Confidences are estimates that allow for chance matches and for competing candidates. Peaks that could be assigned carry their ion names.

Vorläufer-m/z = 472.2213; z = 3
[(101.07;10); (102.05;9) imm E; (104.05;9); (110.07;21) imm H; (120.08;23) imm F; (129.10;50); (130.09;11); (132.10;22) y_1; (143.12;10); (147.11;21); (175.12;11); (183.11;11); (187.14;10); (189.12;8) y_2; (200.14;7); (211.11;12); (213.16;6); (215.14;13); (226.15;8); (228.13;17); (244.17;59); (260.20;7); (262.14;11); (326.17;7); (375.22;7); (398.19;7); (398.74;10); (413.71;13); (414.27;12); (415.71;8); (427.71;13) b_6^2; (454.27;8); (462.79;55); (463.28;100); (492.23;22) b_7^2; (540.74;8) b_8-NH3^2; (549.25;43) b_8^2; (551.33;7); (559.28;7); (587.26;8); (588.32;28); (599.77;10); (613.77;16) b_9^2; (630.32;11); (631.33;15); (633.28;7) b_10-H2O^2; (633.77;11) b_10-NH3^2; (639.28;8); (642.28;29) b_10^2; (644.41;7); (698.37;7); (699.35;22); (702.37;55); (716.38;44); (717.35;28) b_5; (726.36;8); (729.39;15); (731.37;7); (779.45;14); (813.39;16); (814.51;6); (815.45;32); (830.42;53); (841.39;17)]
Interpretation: FFREHHENEGL (very high, 99%)
Modifications: none; Elemental formula: C63H87N19O19; Theoretical neutral mass: 1413.6426 Da; Precursor mass error: -0.3 ppm; Cleavages seen: 6 of 10; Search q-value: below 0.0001; Protein: phosphoglycolate phosphatase (Amuc_0718, B2UQ20); Organism: Akkermansia muciniphila; Observed mass: 1413.642 Da; Order not shown by the fragments: F1-H5

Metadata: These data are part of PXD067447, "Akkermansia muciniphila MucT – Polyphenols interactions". Source species: Akkermansia muciniphila ATCC BAA-835. Sample conditions: strain: MucT (ATCC BAA-835); material: cells; medium: basal medium; treatment: vehicle control; time: 21 h. Enzyme used for proteolysis: trypsin. Instrument: Orbitrap Exploris 480; fragmentation: HCD.